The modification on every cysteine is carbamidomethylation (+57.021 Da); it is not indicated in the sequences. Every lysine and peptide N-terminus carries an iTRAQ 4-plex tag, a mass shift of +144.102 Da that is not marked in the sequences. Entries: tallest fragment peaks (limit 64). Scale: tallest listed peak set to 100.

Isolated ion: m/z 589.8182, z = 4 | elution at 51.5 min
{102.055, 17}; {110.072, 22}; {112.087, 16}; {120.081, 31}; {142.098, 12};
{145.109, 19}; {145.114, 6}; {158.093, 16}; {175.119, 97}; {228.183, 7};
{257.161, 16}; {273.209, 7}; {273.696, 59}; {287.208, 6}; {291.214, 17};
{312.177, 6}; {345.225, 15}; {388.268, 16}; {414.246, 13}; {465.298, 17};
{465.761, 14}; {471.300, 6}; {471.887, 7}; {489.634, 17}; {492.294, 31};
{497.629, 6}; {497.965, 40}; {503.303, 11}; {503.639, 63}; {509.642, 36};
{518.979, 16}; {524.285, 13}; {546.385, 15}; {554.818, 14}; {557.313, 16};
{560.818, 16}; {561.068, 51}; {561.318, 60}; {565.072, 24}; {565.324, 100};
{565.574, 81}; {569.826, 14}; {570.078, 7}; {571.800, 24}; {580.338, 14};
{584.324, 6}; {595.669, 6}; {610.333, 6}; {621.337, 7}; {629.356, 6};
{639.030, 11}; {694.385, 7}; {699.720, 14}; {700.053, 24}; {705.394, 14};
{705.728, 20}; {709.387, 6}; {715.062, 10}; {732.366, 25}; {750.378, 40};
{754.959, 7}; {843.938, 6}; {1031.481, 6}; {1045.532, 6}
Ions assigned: 175.119 = y1 +R, 345.225 = y3 +AV, 492.294 = y4 +F, 621.337 = y5 +E, 750.378 = y6 +E, 287.208 = b2++ +RK, 158.093 = y1-NH3, 257.161 = y2-NH3, 732.366 = y6-H2O, 1031.481 = y9-H3PO4, 754.959 = b9-H3PO4++, 565.324 = precursor-H3PO4++++, 102.055 = Imm-E, 112.087 = Imm-R-NH3, 120.081 = Imm-F, 145.109 = intact tag, 565.574 = precursor-H3PO4++++ 13C
Plausible peptides: {"RKPERKPS[+79.9663]DEEFAVR": 0.99}
Elemental formula: C91[13C]9H167N29[15N]3O31P | Theoretical neutral mass: 2355.2426 Da | Precursor mass error: +0.5 ppm | Matched intensity: 40% | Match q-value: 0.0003 | Neutral mass: 2355.244 Da

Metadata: Species of origin: Mus musculus. Sample details: material: primary astrocytes; extract: singly phosphorylated peptides; fraction: 2. Proteins were cut into peptides with trypsin. The instrument in this experiment was Q Exactive.